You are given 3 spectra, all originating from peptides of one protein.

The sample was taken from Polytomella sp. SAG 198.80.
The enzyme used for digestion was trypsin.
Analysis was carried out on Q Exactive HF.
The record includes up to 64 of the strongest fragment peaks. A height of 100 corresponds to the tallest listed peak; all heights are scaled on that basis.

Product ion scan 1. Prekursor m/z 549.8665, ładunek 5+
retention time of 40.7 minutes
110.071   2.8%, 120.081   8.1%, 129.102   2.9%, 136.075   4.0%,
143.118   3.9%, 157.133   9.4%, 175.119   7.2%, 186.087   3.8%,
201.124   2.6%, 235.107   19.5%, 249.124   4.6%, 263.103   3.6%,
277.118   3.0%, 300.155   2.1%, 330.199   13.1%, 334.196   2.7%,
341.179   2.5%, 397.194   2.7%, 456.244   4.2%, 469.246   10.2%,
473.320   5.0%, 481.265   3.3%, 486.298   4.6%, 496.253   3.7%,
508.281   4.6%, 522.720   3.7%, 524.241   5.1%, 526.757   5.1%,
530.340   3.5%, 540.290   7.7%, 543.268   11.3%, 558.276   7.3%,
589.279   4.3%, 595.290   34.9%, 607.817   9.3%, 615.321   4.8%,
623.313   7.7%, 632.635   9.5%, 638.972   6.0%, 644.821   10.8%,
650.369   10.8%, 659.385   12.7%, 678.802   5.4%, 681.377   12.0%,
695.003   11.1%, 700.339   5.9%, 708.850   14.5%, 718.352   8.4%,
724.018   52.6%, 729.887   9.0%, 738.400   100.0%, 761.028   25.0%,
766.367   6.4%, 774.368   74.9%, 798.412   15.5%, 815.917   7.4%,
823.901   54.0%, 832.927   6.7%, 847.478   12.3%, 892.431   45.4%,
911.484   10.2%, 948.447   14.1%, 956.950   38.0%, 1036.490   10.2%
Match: ALDFESGIEHVMQVHDYDGASLRR - 99%
Assigned peaks:
* 110.07 = imm(H)
* 120.08 = imm(F)
* 136.08 = imm(Y)
* 157.13 = a2
* 175.12 = y1
* 201.12 = int. SL
* 235.11 = int. DF-28
* 249.12 = int. FE-28
* 263.10 = int. DF
* 277.12 = int. FE
* 300.16 = b3
* 330.20 = y6^2+
* 397.19 = y10^3+
* 469.25 = y8^2+
* 526.76 = y9^2+
* 595.29 = y10^2+
* 644.82 = y11^2+
* 659.39 = y6
* 695.00 = y18^3+
* 700.34 = y12-17^2+
* 708.85 = y12^2+
* 724.02 = y19^3+
* 774.37 = y13^2+
* 823.90 = y14^2+
* 892.43 = y15^2+
* 948.45 = y16-17^2+
* 956.95 = y16^2+

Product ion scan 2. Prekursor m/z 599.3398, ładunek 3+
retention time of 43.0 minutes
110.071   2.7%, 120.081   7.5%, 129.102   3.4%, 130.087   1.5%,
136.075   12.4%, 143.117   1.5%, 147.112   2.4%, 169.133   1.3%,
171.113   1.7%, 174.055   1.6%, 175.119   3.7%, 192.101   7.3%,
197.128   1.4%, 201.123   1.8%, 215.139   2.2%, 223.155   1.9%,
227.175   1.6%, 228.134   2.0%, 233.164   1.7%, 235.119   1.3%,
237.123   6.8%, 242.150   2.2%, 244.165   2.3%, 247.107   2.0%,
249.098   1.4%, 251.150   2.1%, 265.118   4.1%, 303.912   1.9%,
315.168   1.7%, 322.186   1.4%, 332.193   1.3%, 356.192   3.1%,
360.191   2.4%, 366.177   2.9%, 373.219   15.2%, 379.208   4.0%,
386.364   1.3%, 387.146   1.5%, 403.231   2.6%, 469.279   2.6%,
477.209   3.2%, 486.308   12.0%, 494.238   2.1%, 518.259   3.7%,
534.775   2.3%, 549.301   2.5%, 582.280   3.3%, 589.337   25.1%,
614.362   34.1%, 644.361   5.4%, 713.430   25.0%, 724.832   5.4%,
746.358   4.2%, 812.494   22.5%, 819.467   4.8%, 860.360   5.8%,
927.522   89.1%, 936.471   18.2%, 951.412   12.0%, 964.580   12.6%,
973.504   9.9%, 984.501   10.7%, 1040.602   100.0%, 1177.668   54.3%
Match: YTLLQHLDVVQLPTR - 99%
Assigned peaks:
* 110.07 = imm(H)
* 136.08 = imm(Y)
* 175.12 = y1
* 197.13 = int. TL-18
* 215.14 = int. TL
* 223.16 = int. HL-28
* 227.18 = int. LL
* 228.13 = int. VQ
* 237.12 = a2
* 242.15 = int. LQ
* 247.11 = b2-18
* 251.15 = int. HL
* 265.12 = b2
* 356.19 = y3-17
* 360.19 = b3-18
* 366.18 = int. HLD
* 373.22 = y3
* 379.21 = int. LQH
* 469.28 = y4-17
* 486.31 = y4
* 494.24 = int. QHLD
* 589.34 = y10^2+
* 614.36 = y5
* 644.36 = y11-18^2+
* 713.43 = y6
* 812.49 = y7
* 927.52 = y8
* 984.50 = b8
* 1040.60 = y9
* 1177.67 = y10

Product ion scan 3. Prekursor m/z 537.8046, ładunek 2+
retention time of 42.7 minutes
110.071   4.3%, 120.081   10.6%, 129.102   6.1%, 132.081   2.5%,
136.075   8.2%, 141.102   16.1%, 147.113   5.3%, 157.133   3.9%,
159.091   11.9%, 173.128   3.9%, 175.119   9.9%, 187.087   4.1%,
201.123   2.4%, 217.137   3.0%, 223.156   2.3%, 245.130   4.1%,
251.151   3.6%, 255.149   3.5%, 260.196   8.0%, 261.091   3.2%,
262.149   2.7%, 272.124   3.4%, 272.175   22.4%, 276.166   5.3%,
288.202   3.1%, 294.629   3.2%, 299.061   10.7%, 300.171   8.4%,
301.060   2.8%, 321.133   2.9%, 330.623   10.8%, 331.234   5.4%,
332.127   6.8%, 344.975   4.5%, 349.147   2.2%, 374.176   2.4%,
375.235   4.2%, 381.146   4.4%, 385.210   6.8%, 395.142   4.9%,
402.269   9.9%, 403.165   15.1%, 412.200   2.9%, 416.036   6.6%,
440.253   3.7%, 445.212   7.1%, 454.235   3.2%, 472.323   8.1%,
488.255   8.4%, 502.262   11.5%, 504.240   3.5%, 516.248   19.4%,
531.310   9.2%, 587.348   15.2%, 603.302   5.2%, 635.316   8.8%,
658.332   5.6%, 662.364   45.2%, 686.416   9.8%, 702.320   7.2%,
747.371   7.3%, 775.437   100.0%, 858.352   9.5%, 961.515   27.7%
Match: IWLMEAAIK - 99%
Assigned peaks:
* 129.10 = y1-18
* 147.11 = y1
* 159.09 = imm(W)
* 217.14 = int. LM-28
* 245.13 = int. LM
* 260.20 = y2
* 261.09 = int. ME
* 272.12 = int. EAA
* 272.18 = a2
* 300.17 = b2
* 331.23 = y3
* 332.13 = int. MEA
* 374.18 = int. LME
* 385.21 = int. EAAI
* 402.27 = y4
* 403.17 = int. MEAA
* 445.21 = int. LMEA
* 531.31 = y5
* 775.44 = y7
* 961.52 = y8

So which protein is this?
CRAL-TRIO domain-containing protein (PPAR00522_LOCUS21386, A0A7S0VKZ0, Polytomella parva).

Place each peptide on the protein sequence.
IWLMEAAIK (155-163), ALDFESGIEHVMQVHDYDGASLRR (164-187), YTLLQHLDVVQLPTR (251-265).

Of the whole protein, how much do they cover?
Of 421 residues, they cover 48 (11%).